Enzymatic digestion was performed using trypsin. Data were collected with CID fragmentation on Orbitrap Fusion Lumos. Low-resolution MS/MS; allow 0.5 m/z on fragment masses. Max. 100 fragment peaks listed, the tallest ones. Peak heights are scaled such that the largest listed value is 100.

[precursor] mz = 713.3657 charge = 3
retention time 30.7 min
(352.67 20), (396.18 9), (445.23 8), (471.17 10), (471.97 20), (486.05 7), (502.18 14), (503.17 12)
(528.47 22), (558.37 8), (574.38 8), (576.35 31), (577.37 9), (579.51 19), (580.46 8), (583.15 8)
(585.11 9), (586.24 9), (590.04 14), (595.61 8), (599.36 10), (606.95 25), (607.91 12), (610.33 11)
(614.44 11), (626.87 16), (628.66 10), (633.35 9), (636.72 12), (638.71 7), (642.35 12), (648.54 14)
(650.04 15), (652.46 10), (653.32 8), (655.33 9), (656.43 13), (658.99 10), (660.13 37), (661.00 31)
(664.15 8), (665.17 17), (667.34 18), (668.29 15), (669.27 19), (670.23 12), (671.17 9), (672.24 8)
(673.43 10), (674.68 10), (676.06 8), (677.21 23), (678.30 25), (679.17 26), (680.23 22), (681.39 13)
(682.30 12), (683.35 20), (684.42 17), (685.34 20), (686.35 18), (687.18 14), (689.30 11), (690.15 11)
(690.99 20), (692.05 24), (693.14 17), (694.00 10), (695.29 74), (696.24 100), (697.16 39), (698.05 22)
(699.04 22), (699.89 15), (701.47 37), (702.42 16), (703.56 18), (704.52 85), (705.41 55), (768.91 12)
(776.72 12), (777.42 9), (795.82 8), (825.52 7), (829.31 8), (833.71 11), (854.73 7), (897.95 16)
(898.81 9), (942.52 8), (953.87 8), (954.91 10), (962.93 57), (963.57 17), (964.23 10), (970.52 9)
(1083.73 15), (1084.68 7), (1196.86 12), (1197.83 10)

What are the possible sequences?
TIEELQQKILC[Trioxidation]SKSENAR - highly likely, 90%

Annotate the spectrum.
576.35 y(5); 704.52 y(6); 528.47 y(9)++; 585.11 y(10)++; 833.71 y(14)++; 897.95 y(15)++; 962.93 y(16)++; 970.52 b(8); 486.05 b(8)++; 1083.73 b(9); 674.68 b(11)++; 942.52 y(8) or a(8); 577.37 y(5) M+1; 1084.68 b(9) M+1

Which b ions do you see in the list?
b8, b9 and b11.

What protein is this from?
Keratin, type I cuticular Ha3-I (KRT33A, O76009), residues 109 to 126; number of other genes with the same peptide: 1.

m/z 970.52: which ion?
At m/z 970.52 the ion is b(8), which denotes the first 8 residues (TIEELQQK), charge 1+.